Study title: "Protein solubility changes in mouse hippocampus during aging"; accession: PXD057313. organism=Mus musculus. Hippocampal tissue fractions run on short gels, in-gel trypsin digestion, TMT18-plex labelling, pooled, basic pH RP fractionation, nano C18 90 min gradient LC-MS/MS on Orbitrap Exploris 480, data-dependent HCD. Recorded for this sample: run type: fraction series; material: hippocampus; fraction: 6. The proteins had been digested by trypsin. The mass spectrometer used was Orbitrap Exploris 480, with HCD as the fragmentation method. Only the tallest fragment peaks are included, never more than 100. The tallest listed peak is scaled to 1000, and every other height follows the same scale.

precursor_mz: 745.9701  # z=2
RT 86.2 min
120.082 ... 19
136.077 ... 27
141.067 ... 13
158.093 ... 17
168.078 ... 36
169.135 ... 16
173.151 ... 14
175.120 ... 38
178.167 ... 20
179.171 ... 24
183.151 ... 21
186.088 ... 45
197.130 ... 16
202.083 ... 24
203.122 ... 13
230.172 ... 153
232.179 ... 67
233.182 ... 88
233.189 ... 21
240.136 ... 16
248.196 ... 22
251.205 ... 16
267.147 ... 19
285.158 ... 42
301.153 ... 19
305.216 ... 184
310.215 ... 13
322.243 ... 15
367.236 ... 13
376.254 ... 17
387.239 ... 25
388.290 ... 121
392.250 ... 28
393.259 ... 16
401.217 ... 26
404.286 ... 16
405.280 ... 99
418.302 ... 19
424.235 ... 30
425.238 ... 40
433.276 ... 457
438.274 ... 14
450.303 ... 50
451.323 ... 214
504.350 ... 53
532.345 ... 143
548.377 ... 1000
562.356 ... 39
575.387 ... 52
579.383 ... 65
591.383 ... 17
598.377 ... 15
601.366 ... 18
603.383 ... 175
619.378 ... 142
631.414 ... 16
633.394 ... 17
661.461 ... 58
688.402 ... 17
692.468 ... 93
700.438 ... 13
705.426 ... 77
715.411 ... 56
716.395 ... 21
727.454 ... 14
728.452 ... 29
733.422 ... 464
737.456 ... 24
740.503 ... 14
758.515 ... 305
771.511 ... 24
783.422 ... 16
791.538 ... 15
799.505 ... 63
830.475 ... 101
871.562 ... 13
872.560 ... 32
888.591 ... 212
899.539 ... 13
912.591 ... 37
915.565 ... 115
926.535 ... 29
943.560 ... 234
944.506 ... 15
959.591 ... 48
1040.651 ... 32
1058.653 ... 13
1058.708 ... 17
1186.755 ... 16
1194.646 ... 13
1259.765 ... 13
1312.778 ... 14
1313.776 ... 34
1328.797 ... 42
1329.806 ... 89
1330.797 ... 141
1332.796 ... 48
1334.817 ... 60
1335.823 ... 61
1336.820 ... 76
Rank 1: [+304.2071]-QVSNPLPK[+304.2071] 99%
Mass error: +9.6 ppm | Protein match: Huntingtin-interacting protein 1 (Hip1, Q8VD75) | Location: 10-17
Ions assigned: internal-SN 202.083; internal-VSN 301.153; tag ion 305.216; a1 405.280; b1 433.276; y1 451.323; a2 504.350; b2 532.345; y2 548.377; a3 591.383; b3-H2O 601.366; b3 619.378; y3 661.461; a4 705.426; b4-H2O 715.411; b4-NH3 716.395; b4 733.422; precursor-NH3 2+ 737.456; y4-H2O 740.503; y4 758.515; b5 830.475; y5 872.560; a6 915.565; b6-NH3 926.535; b6 943.560; y6 959.591; y7-H2O 1040.651; y7 1058.653